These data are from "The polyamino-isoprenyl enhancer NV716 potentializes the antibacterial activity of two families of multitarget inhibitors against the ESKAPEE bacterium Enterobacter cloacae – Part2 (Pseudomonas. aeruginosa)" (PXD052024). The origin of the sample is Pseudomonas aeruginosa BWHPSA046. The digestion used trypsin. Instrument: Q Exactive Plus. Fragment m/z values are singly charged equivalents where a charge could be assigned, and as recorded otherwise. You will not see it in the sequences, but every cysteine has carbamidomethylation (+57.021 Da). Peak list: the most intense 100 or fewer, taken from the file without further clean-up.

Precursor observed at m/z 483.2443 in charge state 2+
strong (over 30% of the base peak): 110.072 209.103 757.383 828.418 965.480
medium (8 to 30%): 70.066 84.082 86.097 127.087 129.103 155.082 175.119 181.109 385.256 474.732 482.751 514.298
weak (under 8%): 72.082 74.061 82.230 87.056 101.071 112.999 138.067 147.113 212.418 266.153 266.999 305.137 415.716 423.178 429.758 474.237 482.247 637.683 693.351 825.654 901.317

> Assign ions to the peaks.
y1 = 175.119; y3 = 385.256; y4 = 514.298; y6 = 757.383; y7 = 828.418; b2 = 209.103; b3-H2O = 305.137; a2 = 181.109; precursor-H2O^2 = 474.237; precursor-NH3^2 = 474.732; precursor = 965.480; immonium P = 70.066; immonium L/I = 86.097; immonium N = 87.056; immonium H = 110.072

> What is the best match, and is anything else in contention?
HANEEPIR (confidence 99%)

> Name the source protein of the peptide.
Cyclic nucleotide-binding domain-containing protein (ALP65_03138, A0A3M5EX83), residues 94 to 101; number of other genes with the same peptide: 5.

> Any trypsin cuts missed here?
Missed cleavages: none.

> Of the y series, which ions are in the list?
y1, y3, y4, y6 and y7.